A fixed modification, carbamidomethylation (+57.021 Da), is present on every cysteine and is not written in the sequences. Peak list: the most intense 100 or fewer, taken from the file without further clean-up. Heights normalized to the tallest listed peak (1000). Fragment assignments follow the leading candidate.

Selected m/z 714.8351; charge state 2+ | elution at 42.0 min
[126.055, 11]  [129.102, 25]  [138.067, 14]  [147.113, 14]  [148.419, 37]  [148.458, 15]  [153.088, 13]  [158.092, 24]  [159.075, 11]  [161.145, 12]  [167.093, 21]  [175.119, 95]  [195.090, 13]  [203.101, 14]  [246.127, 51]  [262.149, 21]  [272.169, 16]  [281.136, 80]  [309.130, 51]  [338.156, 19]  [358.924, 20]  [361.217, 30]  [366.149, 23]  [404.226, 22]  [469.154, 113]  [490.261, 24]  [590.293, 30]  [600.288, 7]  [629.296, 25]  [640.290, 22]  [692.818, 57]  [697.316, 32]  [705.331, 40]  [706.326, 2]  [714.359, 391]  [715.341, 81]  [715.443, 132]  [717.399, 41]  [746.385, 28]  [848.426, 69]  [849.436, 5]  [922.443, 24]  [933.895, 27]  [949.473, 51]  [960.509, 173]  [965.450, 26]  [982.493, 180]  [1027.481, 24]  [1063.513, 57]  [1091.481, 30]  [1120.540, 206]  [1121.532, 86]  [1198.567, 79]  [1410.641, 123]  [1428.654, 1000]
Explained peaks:
175.12	y1
262.15	y2
361.22	y3
490.26	y4
717.40	y6
848.43	y7
949.47	y8
1063.51	y9
1120.54	y10
629.30	y11^2
309.13	b4
366.15	b5
158.09	y1-NH3
281.14	a4
338.16	a5
1428.65	precursor
849.44	y7 M+1
Candidate: GGGHGNTMNIEVSR
Confidence in the match: 0.99
Mods: none; Formula: C56H93N21O21S; Monoisotopic mass: 1427.6576 Da; Error: -1.3 ppm; Share of listed intensity explained: 47%; Cleavages seen: 10 of 13; Source protein: NADH dehydrogenase [ubiquinone] 1 beta subcomplex subunit 5, mitochondrial (g.14244, A0A1B6GPS2); Position in protein: 29-42; Specificity: one end was not made by the enzyme; Order not shown by the fragments: N9-I10

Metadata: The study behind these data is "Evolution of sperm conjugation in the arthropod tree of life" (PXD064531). Experimental condition: organism: Cuerna striata; material: spermatostyles (pooled from several males); extract: SDS-PAGE gel slice, in-gel tryptic digest; fraction: gel slice 3. The peptides result from digestion with trypsin. Note that the instrument was Orbitrap Fusion Lumos.